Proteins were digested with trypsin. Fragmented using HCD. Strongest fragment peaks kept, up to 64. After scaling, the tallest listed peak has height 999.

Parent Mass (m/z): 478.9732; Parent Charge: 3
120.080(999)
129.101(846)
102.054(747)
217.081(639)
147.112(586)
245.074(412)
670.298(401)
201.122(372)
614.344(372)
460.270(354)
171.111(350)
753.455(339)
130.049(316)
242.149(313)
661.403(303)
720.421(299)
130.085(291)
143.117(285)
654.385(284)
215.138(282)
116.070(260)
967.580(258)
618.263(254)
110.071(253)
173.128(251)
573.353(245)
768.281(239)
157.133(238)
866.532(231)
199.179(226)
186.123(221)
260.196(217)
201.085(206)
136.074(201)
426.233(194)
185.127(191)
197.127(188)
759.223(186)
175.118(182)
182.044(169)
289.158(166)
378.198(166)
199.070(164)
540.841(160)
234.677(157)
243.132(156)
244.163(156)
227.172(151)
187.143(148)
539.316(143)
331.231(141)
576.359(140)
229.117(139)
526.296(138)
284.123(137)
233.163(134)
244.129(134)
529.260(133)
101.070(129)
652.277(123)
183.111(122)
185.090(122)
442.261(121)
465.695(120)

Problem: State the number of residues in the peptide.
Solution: Length: 13 residues.

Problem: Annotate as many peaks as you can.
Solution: {"102.054": "immonium E", "110.071": "immonium H", "129.101": "y1-H2O+", "130.085": "y1-NH3+", "143.117": "a2+", "147.112": "y1+", "171.111": "b2+", "242.149": "int(GLA)", "260.196": "y2+", "526.296": "y4+", "540.841": "y9++", "576.359": "y10++", "654.385": "y5+", "661.403": "y12++", "753.455": "y6+", "866.532": "y7+", "967.580": "y8+"}

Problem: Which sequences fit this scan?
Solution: LGLALTLVKEHLK
Certainty: very strong

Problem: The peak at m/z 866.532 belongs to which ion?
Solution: The identity of the m/z 866.532 peak is y7+: the last 7 residues (LVKEHLK), charge 1+.

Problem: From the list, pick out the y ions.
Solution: y1, y2, y4, y5, y6, y7, y8, y9, y10 and y12.

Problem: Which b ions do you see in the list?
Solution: b2.

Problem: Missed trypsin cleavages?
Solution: 1 in total, after K9.